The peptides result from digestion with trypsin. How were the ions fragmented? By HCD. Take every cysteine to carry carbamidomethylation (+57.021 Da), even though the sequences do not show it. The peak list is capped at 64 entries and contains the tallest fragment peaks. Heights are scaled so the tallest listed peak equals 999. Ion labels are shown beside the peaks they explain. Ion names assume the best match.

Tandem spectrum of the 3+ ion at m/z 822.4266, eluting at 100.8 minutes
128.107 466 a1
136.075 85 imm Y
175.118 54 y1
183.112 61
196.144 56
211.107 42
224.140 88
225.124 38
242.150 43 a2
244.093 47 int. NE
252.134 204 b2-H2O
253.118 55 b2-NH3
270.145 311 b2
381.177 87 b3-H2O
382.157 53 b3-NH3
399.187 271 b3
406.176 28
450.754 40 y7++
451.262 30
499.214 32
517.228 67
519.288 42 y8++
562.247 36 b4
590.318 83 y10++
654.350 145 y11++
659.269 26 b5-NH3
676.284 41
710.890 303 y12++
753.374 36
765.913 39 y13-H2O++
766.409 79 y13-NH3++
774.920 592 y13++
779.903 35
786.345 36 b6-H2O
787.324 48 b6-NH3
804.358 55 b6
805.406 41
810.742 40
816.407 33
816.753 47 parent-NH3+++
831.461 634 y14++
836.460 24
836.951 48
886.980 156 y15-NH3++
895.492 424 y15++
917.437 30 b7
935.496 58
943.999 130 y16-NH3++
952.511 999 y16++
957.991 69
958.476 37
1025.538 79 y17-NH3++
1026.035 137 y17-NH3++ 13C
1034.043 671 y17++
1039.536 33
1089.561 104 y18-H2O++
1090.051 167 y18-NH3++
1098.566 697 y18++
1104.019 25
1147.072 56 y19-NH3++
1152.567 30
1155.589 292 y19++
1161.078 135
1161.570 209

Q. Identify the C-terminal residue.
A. Arginine (R)

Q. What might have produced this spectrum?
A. [Acetyl]-LNEYNQLQLQAAHAQEQIRR
Posterior probability: 99%